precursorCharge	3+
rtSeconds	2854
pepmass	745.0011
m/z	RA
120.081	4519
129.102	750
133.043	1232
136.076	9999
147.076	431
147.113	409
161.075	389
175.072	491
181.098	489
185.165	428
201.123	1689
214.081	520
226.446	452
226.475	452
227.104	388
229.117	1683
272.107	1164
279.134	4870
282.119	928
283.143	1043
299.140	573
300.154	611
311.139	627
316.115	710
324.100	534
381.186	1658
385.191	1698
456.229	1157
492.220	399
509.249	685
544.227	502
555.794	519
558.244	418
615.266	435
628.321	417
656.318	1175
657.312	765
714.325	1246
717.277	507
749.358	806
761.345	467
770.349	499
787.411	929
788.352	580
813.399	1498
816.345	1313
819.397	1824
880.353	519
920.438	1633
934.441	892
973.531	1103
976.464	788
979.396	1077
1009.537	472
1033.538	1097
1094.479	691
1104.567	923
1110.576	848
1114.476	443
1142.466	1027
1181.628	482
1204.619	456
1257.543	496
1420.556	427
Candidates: {"VEAEDLGVYYC[Carbamidomethyl]FQGSHVPY": "very high"}
Error: -0.9 ppm
Observed mass: 2231.981 Da
Order not fixed by the main ion series: V1-E2, E4-D5, F12-V17, P18-Y19
Fragment annotation:
  120.081 Imm-F
  133.043 Imm-C(cam)
  136.076 Imm-Y
  201.123 a2
  229.117 b2
  279.134 y2
  282.119 internal GSH
  300.154 b3
  316.115 internal AED
  324.100 internal YC[Carbamidomethyl]
  381.186 internal GSHV
  385.191 y7-H2O^2
  544.227 b5
  657.312 b6
  714.325 b7
  770.349 y7-NH3
  813.399 b8
  934.441 y8
  976.464 b9
  1094.479 y9
  1257.543 y10

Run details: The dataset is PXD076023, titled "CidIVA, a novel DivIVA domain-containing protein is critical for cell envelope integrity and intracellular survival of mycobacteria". FLAG immunoprecipitation from cell lysates; reduction with TCEP, alkylation with iodoacetamide, trypsin digestion 16 h at 37 °C, C18 cleanup; LC-MS/MS on Orbitrap, Proteome Discoverer results. Conditions of this sample: organism: Mycobacterium smegmatis; material: cell lysate immunoprecipitate; treatment: anti-FLAG pull-down; time: 12 h growth. Digestion enzyme: trypsin. Measured on orbitrap (HCD).